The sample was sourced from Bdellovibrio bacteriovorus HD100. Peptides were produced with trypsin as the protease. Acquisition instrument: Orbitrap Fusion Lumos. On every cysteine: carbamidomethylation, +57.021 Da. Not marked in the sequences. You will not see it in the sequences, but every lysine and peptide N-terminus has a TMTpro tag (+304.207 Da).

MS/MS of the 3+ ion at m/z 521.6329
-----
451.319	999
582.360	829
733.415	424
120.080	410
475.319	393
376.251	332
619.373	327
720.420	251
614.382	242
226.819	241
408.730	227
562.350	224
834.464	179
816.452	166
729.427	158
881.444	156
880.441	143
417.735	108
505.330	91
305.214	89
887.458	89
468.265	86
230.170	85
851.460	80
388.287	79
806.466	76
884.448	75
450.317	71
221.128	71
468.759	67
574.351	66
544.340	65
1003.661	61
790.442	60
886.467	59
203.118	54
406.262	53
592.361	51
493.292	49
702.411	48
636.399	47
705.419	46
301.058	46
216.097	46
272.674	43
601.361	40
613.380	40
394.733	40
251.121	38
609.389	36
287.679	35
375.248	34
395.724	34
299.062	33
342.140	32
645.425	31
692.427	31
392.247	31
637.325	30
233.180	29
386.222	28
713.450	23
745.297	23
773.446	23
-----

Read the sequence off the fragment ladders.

The 3+ precursor ion, m/z 521.6329, has neutral mass 1561.877 Da.

y ions: C-terminus first, starting mass water plus a proton (19.018):
y1 451.319: +432.301 = K(+304.21)
y2 582.360: +131.041 = M
y3 729.427: +147.067 = F
The gap from the last y ion to the whole peptide (MH+) is 833.46, which corresponds to a gap of unknown composition

We read the b series from the N-terminus, starting from a proton (1.007):
b1 376.251: +375.244 = A with the terminal +304.21
b2 475.319: +99.068 = V
b3 562.350: +87.031 = S
b4 619.373: +57.023 = G
b5 733.415: +114.042 = N
b6 834.464: +101.049 = T
From the final b ion to the full peptide (MH+, water subtracted): 710.41 = a gap of unknown composition

The spectrum matches AVSGNTFMK, whose calculated mass is 1561.878 Da.

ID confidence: confident
Ions assigned:
| m/z | ion |
|---|---|
| 120.080 | immonium F |
| 216.097 | int NT |
| 305.214 | intact tag |
| 376.251 | b1 |
| 451.319 | y1 |
| 475.319 | b2 |
| 544.340 | b3-H2O |
| 562.350 | b3 |
| 582.360 | y2 |
| 601.361 | b4-H2O |
| 619.373 | b4 |
| 705.419 | a5 |
| 729.427 | y3 |
| 733.415 | b5 |
| 806.466 | a6 |
| 816.452 | b6-H2O |
| 834.464 | b6 |